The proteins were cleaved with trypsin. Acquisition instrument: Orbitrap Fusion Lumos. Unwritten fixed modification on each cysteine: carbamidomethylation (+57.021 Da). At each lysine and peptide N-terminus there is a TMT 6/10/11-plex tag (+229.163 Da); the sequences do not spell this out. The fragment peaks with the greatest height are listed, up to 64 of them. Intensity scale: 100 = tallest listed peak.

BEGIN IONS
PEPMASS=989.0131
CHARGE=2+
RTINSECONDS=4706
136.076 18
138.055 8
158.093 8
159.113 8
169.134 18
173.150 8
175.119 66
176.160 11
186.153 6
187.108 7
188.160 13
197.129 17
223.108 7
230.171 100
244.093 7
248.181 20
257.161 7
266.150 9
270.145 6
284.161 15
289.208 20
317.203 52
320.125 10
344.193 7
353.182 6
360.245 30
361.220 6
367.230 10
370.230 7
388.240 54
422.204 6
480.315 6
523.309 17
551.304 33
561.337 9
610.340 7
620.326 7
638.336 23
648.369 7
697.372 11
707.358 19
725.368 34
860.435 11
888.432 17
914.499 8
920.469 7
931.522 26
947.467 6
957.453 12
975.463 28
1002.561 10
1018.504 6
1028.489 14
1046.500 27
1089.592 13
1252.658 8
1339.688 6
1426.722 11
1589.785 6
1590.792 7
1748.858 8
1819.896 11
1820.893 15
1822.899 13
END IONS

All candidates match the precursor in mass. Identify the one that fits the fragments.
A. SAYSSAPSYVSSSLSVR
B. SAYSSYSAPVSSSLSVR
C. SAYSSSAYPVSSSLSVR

B, namely SAYSSYSAPVSSSLSVR.

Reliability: almost certain
Peak annotations: [(230.171, "whole tag"), (175.119, "y1"), (388.240, "b2"), (317.203, "b1"), (725.368, "b5"), (551.304, "b3"), (360.245, "a2"), (975.463, "b7"), (1046.500, "b8"), (931.522, "y9"), (638.336, "b4"), (289.208, "a1"), (707.358, "b5-H2O"), (136.076, "Y immonium"), (169.134, "internal-PV-CO"), (523.309, "a3"), (197.129, "internal-PV"), (888.432, "b6"), (284.161, "internal-PVS"), (1028.489, "b8-H2O"), (1089.592, "y11"), (957.453, "b7-H2O"), (697.372, "a5"), (1426.722, "y14"), (860.435, "a6"), (1002.561, "y10"), (561.337, "y5"), (266.150, "internal-PVS-H2O"), (914.499, "y9-NH3"), (158.093, "y1-NH3"), (159.113, "internal-VS-CO"), (1252.658, "y12"), (648.369, "y6"), (370.230, "b2-H2O"), (610.340, "a4"), (187.108, "internal-VS"), (1590.792, "y15 13C"), (620.326, "b4-H2O"), (257.161, "y2-NH3"), (344.193, "y3-NH3"), (1589.785, "y15"), (947.467, "a7"), (1339.688, "y13"), (361.220, "y3"), (1018.504, "a8")]